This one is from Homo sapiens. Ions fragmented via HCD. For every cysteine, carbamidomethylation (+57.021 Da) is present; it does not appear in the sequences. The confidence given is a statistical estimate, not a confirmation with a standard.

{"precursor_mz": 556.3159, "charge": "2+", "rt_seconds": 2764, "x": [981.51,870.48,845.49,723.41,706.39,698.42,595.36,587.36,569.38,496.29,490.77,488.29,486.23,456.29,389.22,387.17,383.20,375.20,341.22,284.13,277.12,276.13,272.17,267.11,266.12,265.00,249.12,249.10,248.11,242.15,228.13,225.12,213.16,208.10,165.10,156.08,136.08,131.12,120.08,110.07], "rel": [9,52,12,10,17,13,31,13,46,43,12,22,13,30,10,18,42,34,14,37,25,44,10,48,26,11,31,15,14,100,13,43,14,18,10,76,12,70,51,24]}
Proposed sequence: LQFQVLVQH 99%
Modified residues: none; Formula: C52H82N14O13; Theoretical neutral mass: 1110.6186 Da; Precursor mass error: -1.2 ppm; From protein: CUB domain-containing protein 1 (CDCP1, Q9H5V8); Measured neutral mass: 1110.617 Da; Order not fixed by the main ion series: L1-Q2
Labelled peaks: 110.07: imm. H, 120.08: imm. F, 156.08: y1, 213.16: internal VL, 225.12: b2-NH3, 228.13: internal QV, 242.15: b2, 266.12: y2-H2O, 267.11: y2-NH3, 276.13: internal QF, 284.13: y2, 341.22: internal QVL, 375.20: internal FQV, 383.20: y3, 389.22: b3, 488.29: internal FQVL, 496.29: y4, 595.36: y5, 706.39: y6-NH3, 723.41: y6, 870.48: y7, 981.51: y8-NH3